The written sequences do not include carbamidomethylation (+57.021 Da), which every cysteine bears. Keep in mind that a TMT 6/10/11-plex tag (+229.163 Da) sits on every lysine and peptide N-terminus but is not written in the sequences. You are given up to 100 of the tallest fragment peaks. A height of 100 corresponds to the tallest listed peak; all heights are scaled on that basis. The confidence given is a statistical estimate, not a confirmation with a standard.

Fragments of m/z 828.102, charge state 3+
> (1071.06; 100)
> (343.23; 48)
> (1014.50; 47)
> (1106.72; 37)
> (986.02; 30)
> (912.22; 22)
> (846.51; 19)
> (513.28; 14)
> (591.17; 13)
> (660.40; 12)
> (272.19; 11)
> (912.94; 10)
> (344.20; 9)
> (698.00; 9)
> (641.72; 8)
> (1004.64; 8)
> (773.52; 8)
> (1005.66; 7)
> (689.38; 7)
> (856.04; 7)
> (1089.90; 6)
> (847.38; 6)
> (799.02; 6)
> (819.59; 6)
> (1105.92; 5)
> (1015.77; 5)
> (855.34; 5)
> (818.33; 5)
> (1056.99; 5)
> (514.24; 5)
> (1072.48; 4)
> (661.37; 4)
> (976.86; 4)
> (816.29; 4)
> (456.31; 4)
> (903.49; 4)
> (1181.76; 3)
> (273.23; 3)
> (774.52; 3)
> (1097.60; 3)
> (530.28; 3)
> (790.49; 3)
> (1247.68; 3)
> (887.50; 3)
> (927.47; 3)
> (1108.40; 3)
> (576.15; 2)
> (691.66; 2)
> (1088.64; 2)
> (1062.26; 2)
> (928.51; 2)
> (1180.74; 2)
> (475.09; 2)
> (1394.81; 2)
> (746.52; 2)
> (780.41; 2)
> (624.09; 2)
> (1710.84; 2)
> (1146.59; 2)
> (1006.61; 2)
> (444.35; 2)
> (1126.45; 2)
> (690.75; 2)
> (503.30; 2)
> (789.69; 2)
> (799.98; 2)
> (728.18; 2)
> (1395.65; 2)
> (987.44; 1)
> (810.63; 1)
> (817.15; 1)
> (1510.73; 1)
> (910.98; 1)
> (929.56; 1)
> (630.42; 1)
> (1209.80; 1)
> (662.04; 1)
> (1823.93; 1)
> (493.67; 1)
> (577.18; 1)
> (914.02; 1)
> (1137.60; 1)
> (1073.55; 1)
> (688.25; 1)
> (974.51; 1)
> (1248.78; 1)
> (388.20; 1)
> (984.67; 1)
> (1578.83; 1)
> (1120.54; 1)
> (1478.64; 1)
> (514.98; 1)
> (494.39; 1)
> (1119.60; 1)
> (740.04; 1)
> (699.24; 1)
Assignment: SAGMLESVDQFDSLLFGIAPR (very high)
Formula: C108[13C]4H177N26[15N]O34S
Bond coverage: 12 of 20
Protein match: Narbonolide/10-deoxymethynolide synthase PikA1 (PAPYR_8948, A0ABQ8U9J5)
Location: 13709-13729
Organism: Paratrimastix pyriformis
Fragment ions: y2+ = 272.19, y3+ = 343.23, y4+ = 456.31, y5+ = 513.28, y5+ 13C = 514.24, y6+ = 660.40, b5+ = 689.38, b11++ = 698.00, y7+ = 773.52, y7+ 13C = 774.52, b13++ = 799.02, b6+ = 818.33, b14-H2O++ = 846.51, b14++ = 855.34, b7-H2O+ = 887.50, b15++ = 912.22, b8+ = 1004.64, b17++ = 1014.50, y10+ = 1088.64, b10+ = 1247.68, b10+ 13C = 1248.78, b11+ = 1394.81, b11+ 13C = 1395.65

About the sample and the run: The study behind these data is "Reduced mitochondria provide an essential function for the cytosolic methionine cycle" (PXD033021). Sample: Paratrimastix pyriformis. Sample conditions: material: cells; tmt channels: differential centrifugation subcellular fractions (LOPIT). Protease for the digest: trypsin. Instrument and fragmentation method: Orbitrap Fusion, CID. Fragments were measured at unit resolution, so match them within 0.5 m/z.